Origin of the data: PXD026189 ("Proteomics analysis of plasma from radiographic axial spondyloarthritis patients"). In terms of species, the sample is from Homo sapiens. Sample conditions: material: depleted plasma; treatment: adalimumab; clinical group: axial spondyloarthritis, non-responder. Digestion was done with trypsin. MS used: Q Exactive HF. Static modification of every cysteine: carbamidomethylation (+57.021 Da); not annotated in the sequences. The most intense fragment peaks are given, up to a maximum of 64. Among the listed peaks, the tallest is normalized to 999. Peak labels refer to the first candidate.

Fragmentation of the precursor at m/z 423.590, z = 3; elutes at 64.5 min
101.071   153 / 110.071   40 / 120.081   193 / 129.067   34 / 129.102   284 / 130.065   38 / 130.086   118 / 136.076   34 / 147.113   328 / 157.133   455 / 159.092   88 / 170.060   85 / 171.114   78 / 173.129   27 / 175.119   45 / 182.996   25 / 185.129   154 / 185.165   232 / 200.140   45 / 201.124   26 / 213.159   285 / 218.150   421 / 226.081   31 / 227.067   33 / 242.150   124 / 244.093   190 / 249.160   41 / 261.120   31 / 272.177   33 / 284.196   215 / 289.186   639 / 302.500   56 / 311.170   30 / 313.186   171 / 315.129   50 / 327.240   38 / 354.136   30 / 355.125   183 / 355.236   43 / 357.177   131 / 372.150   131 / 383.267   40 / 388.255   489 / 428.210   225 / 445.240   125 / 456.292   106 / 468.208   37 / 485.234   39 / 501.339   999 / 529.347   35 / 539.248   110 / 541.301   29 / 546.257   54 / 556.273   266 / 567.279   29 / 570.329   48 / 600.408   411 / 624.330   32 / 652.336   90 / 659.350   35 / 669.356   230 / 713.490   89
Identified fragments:
147.11  y1
218.15  y2
289.19  y3
388.26  y4
501.34  y5
600.41  y6
713.49  y7
185.13  b2
313.19  b3
428.21  b4
556.27  b5
669.36  b6
129.10  y1-18
130.09  y1-17
200.14  y2-18
201.12  y2-17
539.25  b5-17
652.34  b6-17
157.13  a2
171.11  internal-VA
185.17  internal-LV-28
213.16  internal-LV
242.15  internal-LQ
244.09  internal-QD
284.20  internal-LVA
355.24  internal-LVAA
357.18  internal-LQD
372.15  internal-QDQ
383.27  internal-VLVA
485.23  internal-LQDQ
101.07  imm Q
Suggested sequence: ALQDQLVLVAAK (near certain)
Formula: C57H101N15O17; Calculated mass: 1267.7500 Da; Cleavages seen: 10 of 11; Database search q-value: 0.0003; From protein: Angiotensinogen (AGT, P01019); Protein positions: 74-85